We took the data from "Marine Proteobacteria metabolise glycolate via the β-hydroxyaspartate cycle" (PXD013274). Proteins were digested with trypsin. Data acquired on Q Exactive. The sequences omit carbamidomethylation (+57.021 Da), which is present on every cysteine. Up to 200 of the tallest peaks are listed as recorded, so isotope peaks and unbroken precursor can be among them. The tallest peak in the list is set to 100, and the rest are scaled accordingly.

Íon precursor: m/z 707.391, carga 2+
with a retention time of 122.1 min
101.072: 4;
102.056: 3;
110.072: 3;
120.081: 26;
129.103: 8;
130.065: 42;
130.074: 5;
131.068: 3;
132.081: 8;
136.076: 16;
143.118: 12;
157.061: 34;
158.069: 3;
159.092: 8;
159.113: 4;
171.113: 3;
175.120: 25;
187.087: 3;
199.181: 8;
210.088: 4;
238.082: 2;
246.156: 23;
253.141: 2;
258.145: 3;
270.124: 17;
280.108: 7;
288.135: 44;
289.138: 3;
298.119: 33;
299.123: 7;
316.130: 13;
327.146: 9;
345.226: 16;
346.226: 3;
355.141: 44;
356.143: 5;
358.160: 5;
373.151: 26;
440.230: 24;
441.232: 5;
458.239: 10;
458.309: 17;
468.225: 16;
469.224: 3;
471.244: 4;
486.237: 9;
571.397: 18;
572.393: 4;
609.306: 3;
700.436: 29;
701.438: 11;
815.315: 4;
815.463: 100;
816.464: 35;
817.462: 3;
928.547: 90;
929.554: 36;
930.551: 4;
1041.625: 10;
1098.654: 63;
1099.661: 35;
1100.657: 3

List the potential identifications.
EWGLIDEILVAR (0.99)

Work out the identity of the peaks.
815.46 y7+ | 928.55 y8+ | 1098.65 y10+ | 288.14 a2+ | 355.14 b3-H2O+ | 929.55 y8+ 13C | 816.46 y7+ 13C | 1099.66 y10+ 13C | 298.12 b2-H2O+ | 700.44 y6+ | 373.15 b3+ | 175.12 y1+ | 246.16 y2+ | 571.40 y5+ | 458.31 y4+ | 345.23 y3+ | 468.23 b4-H2O+ | 316.13 b2+ | 143.12 int. GL-CO | 701.44 y6+ 13C | 1041.63 y9+ | 458.24 a4+ | 486.24 b4+ | 159.09 imm W | 299.12 b2-H2O+ 13C | 356.14 b3-H2O+ 13C | 358.16 int. IDE | 471.24 int. LIDE | 930.55 y8+ 13C2 | 346.23 y3+ 13C | 102.06 a1+ | 171.11 int. GL | 289.14 a2+ 13C | 817.46 y7+ 13C2 | 1100.66 y10+ 13C2

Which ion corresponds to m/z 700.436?
The peak at m/z 700.436 is the ion y6+, which here means the last 6 residues (EILVAR), charge 1+.

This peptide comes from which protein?
ATP-dependent Clp protease proteolytic subunit (clpP, A1B1H6), residues 191 to 202.

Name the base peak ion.
The signal at m/z 815.463 is annotated y7+: the last 7 residues (DEILVAR), charge 1+.